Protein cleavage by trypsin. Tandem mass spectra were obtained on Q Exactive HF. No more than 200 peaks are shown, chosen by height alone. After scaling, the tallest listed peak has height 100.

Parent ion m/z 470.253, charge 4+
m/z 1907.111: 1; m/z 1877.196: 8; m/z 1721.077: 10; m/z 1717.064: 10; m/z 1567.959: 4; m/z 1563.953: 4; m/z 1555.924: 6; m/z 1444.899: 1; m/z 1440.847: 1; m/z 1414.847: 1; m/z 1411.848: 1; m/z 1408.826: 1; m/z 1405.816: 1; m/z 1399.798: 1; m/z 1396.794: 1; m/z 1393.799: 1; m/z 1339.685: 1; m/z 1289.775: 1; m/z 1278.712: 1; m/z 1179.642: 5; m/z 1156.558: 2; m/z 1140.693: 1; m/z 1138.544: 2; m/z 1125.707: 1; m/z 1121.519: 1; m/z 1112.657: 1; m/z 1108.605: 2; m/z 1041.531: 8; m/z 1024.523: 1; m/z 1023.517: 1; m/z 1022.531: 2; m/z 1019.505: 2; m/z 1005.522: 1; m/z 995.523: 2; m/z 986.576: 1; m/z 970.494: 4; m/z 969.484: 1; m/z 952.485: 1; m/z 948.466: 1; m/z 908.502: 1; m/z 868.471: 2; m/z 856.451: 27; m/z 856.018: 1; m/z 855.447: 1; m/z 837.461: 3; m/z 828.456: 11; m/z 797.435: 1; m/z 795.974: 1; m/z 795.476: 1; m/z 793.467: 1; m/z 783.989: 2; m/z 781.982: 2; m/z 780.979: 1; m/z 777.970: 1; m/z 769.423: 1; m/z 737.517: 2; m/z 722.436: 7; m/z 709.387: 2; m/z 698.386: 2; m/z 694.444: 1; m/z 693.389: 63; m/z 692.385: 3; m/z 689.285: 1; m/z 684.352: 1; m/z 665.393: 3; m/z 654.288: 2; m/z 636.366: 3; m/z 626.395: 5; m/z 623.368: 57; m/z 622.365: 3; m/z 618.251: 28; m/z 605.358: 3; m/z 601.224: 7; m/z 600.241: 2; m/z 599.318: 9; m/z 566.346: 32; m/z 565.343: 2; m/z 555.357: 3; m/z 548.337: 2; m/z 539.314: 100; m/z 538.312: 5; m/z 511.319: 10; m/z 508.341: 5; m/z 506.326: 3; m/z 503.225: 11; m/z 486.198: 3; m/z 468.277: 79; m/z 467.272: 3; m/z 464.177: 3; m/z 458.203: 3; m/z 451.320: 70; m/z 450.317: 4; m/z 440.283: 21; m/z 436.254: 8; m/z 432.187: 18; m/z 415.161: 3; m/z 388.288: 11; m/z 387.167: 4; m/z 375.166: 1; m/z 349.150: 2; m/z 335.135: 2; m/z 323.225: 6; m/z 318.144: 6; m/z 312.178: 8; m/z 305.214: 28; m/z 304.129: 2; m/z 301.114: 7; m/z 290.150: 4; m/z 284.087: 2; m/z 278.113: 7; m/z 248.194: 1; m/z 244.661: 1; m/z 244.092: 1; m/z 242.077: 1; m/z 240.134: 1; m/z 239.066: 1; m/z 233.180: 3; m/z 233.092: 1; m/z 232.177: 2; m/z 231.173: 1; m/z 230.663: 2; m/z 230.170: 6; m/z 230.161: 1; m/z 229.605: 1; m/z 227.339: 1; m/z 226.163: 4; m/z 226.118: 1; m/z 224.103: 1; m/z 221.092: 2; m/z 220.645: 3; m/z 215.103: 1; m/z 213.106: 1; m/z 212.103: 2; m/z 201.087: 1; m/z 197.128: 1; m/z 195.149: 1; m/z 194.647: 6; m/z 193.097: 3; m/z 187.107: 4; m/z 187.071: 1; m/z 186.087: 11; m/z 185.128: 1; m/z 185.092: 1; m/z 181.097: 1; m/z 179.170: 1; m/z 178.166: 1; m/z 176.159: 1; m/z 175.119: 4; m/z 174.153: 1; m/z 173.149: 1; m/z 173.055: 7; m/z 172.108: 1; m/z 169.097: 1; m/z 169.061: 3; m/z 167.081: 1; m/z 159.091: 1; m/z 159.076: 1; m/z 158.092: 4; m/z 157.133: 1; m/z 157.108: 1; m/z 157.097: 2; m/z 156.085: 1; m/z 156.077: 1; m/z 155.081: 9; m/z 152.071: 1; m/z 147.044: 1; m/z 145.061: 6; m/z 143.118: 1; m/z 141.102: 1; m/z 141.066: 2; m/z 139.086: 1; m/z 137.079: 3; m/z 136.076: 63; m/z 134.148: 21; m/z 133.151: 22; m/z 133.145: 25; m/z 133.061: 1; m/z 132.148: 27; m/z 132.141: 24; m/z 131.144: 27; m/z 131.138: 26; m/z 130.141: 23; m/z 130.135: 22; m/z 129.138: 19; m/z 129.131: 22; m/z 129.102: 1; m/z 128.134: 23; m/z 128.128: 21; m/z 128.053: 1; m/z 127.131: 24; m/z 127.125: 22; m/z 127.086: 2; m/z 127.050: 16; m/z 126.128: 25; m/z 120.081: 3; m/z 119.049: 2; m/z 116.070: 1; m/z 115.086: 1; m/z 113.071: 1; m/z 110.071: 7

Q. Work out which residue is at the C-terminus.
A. Lysine, symbol K.

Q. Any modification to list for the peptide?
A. Yes. Reportable: a TMTpro tag on the N-terminus and a TMTpro tag on K12.

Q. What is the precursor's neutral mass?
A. It comes to 1876.983 Da, via (m/z − 1.00728) × 4.

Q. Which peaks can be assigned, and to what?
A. 126.128 -> reporter | 127.086 -> int(PG-CO) | 127.125 -> reporter | 127.131 -> reporter | 128.128 -> reporter | 128.134 -> reporter | 129.102 -> int(VG-CO) | 129.131 -> reporter | 129.138 -> reporter | 130.135 -> reporter | 130.141 -> reporter | 131.138 -> reporter | 131.144 -> reporter | 132.141 -> reporter | 132.148 -> reporter | 133.145 -> reporter | 133.151 -> reporter | 134.148 -> reporter | 136.076 -> imm(Y) | 137.079 -> imm(Y) iso1 | 141.102 -> int(AP-CO) | 145.061 -> int(GD-CO) | 155.081 -> int(PG) | 156.085 -> int(PG) iso1 | 157.097 -> int(VG) | 158.092 -> int(NA-CO) | 159.076 -> int(AD-CO) | 169.097 -> int(AP) | 173.055 -> int(GD) | 186.087 -> int(NA) | 187.071 -> int(AD) | 187.107 -> int(DV-CO) | 193.097 -> int(GY-CO) | 215.103 -> int(DV) | 221.092 -> int(GY) | 226.118 -> int(APG) | 226.163 -> y1²⁺ | 278.113 -> int(YN) | 301.114 -> int(NAD) | 305.214 -> cleaved tag | 318.144 -> int(PGY) | 335.135 -> int(GYN) | 349.150 -> int(YNA) | 432.187 -> int(PGYN) | 440.283 -> a1 | 451.320 -> y1 | 464.177 -> int(YNAD) | 468.277 -> b1 | 503.225 -> int(PGYNA) | 511.319 -> a2 | 539.314 -> b2 | 548.337 -> y2-H2O | 566.346 -> y2 | 605.358 -> y3-H2O | 618.251 -> int(PGYNAD) | 623.368 -> y3 | 636.366 -> b3 | 665.393 -> a4 | 693.389 -> b4 | 722.436 -> y4 | 828.456 -> a5 | 837.461 -> y5 | 856.451 -> b5 | 908.502 -> y6 | 952.485 -> b6-H2O | 970.494 -> b6 | 1005.522 -> y7-NH3 | 1023.517 -> b7-H2O | 1024.523 -> b7-H2O iso1 | 1041.531 -> b7 | 1138.544 -> b8-H2O | 1156.558 -> b8 | 1339.685 -> y10

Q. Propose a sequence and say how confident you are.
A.
#1 [TMTpro]-YAPGYNADVGDK[TMTpro] (prob. 99%)

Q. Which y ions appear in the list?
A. y1, y2, y3, y4, y5, y6 and y10.

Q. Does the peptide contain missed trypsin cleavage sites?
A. None were missed.

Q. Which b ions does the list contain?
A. b1, b2, b3, b4, b5, b6, b7 and b8.